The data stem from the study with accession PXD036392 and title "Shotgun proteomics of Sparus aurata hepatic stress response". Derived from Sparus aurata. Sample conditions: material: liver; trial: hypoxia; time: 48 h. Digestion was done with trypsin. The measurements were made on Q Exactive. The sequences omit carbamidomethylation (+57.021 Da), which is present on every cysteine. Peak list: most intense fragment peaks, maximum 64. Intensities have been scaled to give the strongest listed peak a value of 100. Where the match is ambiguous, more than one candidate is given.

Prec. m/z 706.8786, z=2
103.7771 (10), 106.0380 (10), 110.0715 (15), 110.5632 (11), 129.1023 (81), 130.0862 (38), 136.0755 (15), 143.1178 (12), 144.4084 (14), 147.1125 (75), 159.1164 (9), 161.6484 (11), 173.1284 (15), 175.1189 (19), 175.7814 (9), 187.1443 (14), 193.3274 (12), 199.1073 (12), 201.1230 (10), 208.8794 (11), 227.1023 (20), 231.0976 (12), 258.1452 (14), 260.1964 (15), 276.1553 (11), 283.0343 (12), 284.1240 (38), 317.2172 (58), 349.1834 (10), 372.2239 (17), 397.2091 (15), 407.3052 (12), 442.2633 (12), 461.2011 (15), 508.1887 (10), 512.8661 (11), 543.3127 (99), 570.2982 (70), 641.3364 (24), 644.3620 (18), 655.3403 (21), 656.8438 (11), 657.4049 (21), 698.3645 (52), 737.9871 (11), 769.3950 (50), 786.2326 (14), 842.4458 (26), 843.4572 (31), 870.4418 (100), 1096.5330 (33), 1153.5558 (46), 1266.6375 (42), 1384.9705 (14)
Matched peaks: y1 = 147.1125, y2 = 260.1964, y3 = 317.2172, y5 = 543.3127, y6 = 644.3620, y8 = 843.4572, b5 = 570.2982, b6 = 641.3364, b7 = 769.3950, b8 = 870.4418, b10 = 1096.5330, b11 = 1153.5558, b12 = 1266.6375, y1-18 = 129.1023, y1-17 = 130.0862, a8 = 842.4458, parent-17^2 = 698.3645, internal TP = 199.1073, internal PE = 227.1023, internal PEG = 284.1240, internal PEGL = 397.2091
Best match: RAVQDAQTPEGLK (prob. 99%)
Calculated mass: 1411.7419 Da
Precursor error: +0.5 ppm
Matched intensity: 69%
Bonds covered: 7 of 12
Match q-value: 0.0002
Protein's organism: Sparus aurata